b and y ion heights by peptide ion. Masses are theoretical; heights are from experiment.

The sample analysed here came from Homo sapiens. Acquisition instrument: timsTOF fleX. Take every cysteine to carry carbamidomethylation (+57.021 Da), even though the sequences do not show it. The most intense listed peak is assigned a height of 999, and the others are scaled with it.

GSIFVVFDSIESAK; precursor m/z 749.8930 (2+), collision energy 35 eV
258.145; 413 [b3] / 305.182; 303 [y3] /
405.213; 419 [b4] / 434.225; 277 [y4] /
504.282; 58 [b5] / 547.309; 199 [y5] /
603.350; 419 [b6] / 634.341; 460 [y6] /
749.368; 518 [y7] / 750.419; 214 [b7] /
865.445; 340 [b8] / 896.436; 596 [y8] /
952.477; 120 [b9] / 995.504; 999 [y9] /
1094.573; 486 [y10] / 1194.604; 167 [b11] /
1241.641; 214 [y11]

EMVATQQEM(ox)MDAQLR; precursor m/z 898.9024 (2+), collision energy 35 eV
360.159; 329 [b3] / 416.262; 335 [y3] /
431.196; 302 [b4] / 487.299; 241 [y4] /
532.244; 241 [b5] / 602.326; 999 [y5] /
660.302; 74 [b6] / 733.366; 516 [y6] /
788.361; 429 [b7] / 880.402; 261 [y7] /
917.403; 355 [b8] / 1009.444; 268 [y8] /
1137.503; 181 [y9] / 1366.609; 181 [y11] /
1437.646; 188 [y12]

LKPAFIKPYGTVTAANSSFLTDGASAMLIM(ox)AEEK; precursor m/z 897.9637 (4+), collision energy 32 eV
276.155; 442 [y2] / 405.198; 317 [y3] /
476.235; 86 [y4] / 490.743; 480 [y8++] /
526.262; 557 [y9++] / 557.345; 202 [b5] /
558.334; 701 [b10++] / 569.778; 634 [y10++] /
605.296; 682 [y11++] / 623.271; 96 [y5] /
670.429; 394 [b6] / 691.321; 528 [y13++] /
708.916; 672 [b13++] / 736.355; 903 [y6] /
741.844; 605 [y14++] / 744.435; 288 [b14++] /
779.953; 596 [b15++] / 798.524; 413 [b7] /
836.975; 528 [b16++] / 849.439; 759 [y7] /
871.921; 384 [y16++] / 980.479; 557 [y8] /
997.541; 490 [b19++] / 1051.493; 250 [y20++] /
1051.516; 509 [y9] / 1054.083; 317 [b20++] /
1087.011; 288 [y21++] / 1104.607; 586 [b21++] /
1137.535; 413 [y22++] / 1138.548; 230 [y10] /
1162.120; 288 [b22++] / 1190.631; 634 [b23++] /
1226.150; 999 [b24++] / 1305.184; 336 [b26++] /
1557.306; 86 [b30++]

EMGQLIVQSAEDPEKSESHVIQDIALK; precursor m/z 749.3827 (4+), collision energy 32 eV
444.318; 495 [y4] / 446.170; 778 [b4] /
559.254; 637 [b5] / 559.345; 327 [y5] /
562.327; 566 [y10++] / 670.364; 672 [y12++] /
687.404; 592 [y6] / 734.412; 999 [y13++] /
771.407; 442 [b7] / 800.488; 256 [y7] /
899.556; 610 [y8] / 969.494; 371 [y17++] /
1005.013; 362 [y18++] / 1048.529; 460 [y19++] /
1112.558; 583 [y20++] / 1123.647; 195 [y10] /
1162.092; 80 [y21++]

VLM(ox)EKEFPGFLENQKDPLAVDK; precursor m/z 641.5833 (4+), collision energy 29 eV
262.140; 634 [y2] / 361.208; 500 [y3] /
432.245; 206 [y4] / 443.256; 293 [y8++] /
447.225; 420 [b7++] / 489.238; 396 [b4] /
507.285; 270 [y9++] / 524.263; 611 [b9++] /
545.329; 301 [y5] / 564.306; 999 [y10++] /
617.333; 270 [b5] / 628.828; 729 [y11++] /
642.382; 650 [y6] / 685.370; 721 [y12++] /
746.375; 230 [b6] / 757.409; 325 [y7] /
758.904; 309 [y13++] / 787.415; 539 [y14++] /
835.941; 460 [y15++] / 885.504; 325 [y8] /
893.444; 309 [b7] / 909.475; 373 [y16++] /
961.472; 111 [b16++] / 1047.518; 389 [b9] /
1127.605; 79 [y10]